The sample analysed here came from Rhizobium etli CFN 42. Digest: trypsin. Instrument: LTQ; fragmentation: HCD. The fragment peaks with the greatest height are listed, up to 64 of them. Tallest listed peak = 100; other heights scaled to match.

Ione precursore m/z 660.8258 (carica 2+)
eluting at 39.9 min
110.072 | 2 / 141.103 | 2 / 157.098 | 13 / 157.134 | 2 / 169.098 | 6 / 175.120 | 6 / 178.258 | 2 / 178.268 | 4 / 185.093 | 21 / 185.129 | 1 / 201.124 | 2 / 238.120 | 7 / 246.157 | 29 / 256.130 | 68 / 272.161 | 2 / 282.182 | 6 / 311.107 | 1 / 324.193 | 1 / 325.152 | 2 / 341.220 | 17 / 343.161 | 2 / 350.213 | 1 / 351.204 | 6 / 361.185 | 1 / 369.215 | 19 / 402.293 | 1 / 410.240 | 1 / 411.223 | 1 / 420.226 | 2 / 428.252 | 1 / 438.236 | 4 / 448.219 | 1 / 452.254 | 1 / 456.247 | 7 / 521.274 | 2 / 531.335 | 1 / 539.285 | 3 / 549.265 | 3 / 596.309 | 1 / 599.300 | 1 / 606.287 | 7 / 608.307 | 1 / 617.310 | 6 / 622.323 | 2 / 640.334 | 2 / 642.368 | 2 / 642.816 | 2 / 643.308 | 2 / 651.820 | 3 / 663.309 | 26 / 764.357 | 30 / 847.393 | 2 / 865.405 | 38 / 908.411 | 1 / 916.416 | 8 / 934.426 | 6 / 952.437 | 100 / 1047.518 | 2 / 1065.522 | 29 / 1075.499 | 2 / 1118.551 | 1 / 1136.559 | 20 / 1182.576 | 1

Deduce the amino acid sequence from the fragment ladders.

Precursor m/z 660.8258 at 2+ works out to 1319.637 Da neutral mass.

y series, C-terminal residue first, counted from water plus a proton (19.018):
y1 175.120: +156.102 = R
y2 246.157: +71.037 = A
y3 361.185: +115.028 = D
y4 448.219: +87.034 = S
y5 549.265: +101.046 = T
y6 606.287: +57.022 = G
y7 663.309: +57.022 = G
y8 764.357: +101.048 = T
y9 865.405: +101.048 = T
y10 952.437: +87.032 = S
y11 1065.522: +113.085 = L/I
y12 1136.559: +71.037 = A
From the final y ion to the full peptide (MH+): 184.09 = a gap that could be P + S

b ions read from the N-terminal end; the starting point is a proton (1.007):
b2 185.093: +184.086 = a gap that could be P + S
b3 256.130: +71.037 = A
b4 369.215: +113.085 = L/I
b5 456.247: +87.032 = S
b? 1075.499: +619.252 = an unresolved gap
Beyond the last b ion, up to the whole peptide (MH+, less water): 227.13 = a gap that could be A + R, or L/I + N, or Q + V

Partial sequence: <184.086>ALSTTGGTSDAR. Each L may be isoleucine.

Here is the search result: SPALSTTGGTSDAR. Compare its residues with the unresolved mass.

SP weighs 184.085, for the gap of 184.086.
The peptide's calculated mass is 1319.632 Da.

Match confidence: 99%
Fragment ions:
y10+: 952.437
b3+: 256.130
y9+: 865.405
y8+: 764.357
y2+: 246.157
y11+: 1065.522
y7+: 663.309
b2+: 185.093
y12+: 1136.559
b4+: 369.215
a4+: 341.220
a2+: 157.098
b3-H2O+: 238.120
y6+: 606.287
b5+: 456.247
y1+: 175.120
internal PA: 169.098
b4-H2O+: 351.204
y13++: 617.310
y10-H2O+: 934.426
internal PAL: 282.182
b5-H2O+: 438.236
p-H2O++: 651.820
b6-H2O+: 539.285
y5+: 549.265
internal AL-CO: 157.134
b7-H2O+: 640.334
internal PA-CO: 141.103
y9-H2O+: 847.393
internal LS: 201.124
internal ALS: 272.161
y11-H2O+: 1047.518
b12+: 1075.499
y4+: 448.219
y13-H2O++: 608.307
y12-H2O+: 1118.551
internal AL: 185.129
a5+: 428.252
y3+: 361.185